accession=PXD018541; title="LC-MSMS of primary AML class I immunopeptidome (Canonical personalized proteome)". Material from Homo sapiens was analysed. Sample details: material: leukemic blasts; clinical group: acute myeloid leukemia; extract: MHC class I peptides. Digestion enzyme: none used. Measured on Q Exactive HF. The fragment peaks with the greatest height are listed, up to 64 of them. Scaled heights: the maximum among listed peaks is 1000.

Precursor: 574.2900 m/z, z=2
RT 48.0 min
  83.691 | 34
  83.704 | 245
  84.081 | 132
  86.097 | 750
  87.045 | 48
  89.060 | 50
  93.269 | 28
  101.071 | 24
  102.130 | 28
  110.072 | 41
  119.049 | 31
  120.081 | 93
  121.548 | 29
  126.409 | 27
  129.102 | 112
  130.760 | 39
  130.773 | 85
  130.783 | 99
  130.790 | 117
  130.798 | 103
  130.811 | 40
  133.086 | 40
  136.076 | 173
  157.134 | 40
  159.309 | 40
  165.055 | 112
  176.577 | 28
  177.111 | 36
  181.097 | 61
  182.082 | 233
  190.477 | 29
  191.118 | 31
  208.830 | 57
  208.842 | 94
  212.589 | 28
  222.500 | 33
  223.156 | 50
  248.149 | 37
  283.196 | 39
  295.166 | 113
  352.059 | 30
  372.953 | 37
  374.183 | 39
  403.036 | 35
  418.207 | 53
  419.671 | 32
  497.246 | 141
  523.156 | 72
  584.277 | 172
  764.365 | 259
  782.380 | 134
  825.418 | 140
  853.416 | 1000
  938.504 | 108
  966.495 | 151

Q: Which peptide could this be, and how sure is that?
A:
* RQPDSPTALY (prob. 99%)

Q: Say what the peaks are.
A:
ion	m/z
Imm-L/I	86.097
Imm-Q	101.071
Imm-Y	136.076
y_1	182.082
y_2	295.166
b_8-H2O^2+	418.207
b_4	497.246
b_5	584.277
b_7-H2O	764.365
b_7	782.380
a_8	825.418
b_8	853.416
a_9	938.504
b_9	966.495

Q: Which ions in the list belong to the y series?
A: y1 and y2.

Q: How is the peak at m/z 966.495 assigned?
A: The peak at m/z 966.495 comes from b_9, that is, the first 9 residues (RQPDSPTAL), charge 1+.

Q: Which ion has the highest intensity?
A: The signal at m/z 853.416 corresponds to b_8, namely the first 8 residues (RQPDSPTA), charge 1+.